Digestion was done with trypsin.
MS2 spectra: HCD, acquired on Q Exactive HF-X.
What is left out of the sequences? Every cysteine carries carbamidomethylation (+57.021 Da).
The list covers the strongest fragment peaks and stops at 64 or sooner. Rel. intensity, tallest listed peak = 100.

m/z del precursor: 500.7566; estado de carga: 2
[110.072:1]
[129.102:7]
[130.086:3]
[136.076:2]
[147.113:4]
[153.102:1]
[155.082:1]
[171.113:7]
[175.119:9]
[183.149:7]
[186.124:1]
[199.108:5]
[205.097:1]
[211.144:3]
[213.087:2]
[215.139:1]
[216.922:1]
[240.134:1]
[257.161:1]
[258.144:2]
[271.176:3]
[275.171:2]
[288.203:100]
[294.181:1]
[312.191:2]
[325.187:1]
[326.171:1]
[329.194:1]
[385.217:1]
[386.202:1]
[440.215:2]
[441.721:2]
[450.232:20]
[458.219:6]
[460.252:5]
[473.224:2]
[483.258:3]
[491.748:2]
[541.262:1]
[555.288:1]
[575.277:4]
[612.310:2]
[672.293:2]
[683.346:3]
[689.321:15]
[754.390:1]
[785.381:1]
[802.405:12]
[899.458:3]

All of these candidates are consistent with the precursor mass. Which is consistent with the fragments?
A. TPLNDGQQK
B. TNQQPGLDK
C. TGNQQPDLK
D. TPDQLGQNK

Chosen: A (TPLNDGQQK).

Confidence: almost certain
Annotated peaks: 129.102: y1-H2O | 130.086: y1-NH3 | 147.113: y1 | 171.113: a2 | 199.108: b2 | 257.161: y2-H2O | 258.144: y2-NH3 | 275.171: y2 | 294.181: b3-H2O | 312.191: b3 | 325.187: int PLN | 385.217: y3-H2O | 386.202: y3-NH3 | 440.215: int PLND | 441.721: y8-NH3 2+ | 450.232: y8 2+ | 460.252: y4 | 491.748: precursor-H2O 2+ | 541.262: b5 | 575.277: y5 | 672.293: y6-NH3 | 689.321: y6 | 785.381: y7-NH3 | 802.405: y7 | 899.458: y8